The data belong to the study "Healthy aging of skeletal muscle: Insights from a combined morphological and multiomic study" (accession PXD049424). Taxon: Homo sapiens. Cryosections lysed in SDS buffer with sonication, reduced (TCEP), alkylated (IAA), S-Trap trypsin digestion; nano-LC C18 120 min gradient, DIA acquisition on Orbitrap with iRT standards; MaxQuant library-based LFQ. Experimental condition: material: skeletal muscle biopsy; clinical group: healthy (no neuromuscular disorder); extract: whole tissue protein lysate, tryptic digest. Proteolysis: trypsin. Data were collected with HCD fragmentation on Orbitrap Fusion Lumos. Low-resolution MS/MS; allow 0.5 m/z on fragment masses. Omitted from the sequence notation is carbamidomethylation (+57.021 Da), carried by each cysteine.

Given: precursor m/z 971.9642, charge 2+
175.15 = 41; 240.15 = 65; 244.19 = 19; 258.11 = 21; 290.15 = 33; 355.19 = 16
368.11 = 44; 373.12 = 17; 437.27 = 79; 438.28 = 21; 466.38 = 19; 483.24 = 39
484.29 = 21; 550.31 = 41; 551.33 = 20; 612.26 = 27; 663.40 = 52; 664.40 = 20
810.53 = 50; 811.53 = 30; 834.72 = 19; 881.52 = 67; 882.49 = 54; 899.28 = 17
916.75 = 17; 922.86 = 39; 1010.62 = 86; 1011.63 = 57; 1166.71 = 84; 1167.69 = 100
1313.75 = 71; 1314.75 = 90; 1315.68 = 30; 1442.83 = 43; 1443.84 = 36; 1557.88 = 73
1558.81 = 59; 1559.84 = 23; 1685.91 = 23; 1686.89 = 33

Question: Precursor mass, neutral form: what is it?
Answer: Computed: 1941.914 Da. Method: (m/z − 1.00728) × 2.

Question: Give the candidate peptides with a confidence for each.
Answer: EQQDEFK(fo)EAFLLFDR
Confidence: fairly high

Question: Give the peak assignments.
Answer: 175.15 (y1), 240.15 (b2-H2O), 258.11 (b2), 290.15 (y2), 368.11 (b3-H2O), 437.27 (y3), 438.28 (y3 isotope), 483.24 (b4-H2O), 550.31 (y4), 551.33 (y4 isotope), 612.26 (b5-H2O), 663.40 (y5), 664.40 (y5 isotope), 810.53 (y6), 811.53 (y6 isotope), 834.72 (y13-H2O^2), 881.52 (y7), 1010.62 (y8), 1011.63 (y8 isotope), 1166.71 (y9), 1313.75 (y10), 1442.83 (y11), 1443.84 (y11 isotope), 1557.88 (y12), 1558.81 (y12 isotope), 1685.91 (y13)

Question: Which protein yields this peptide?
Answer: Myosin light chain 1/3, skeletal muscle isoform (MYL1, P05976), residues 50 to 64.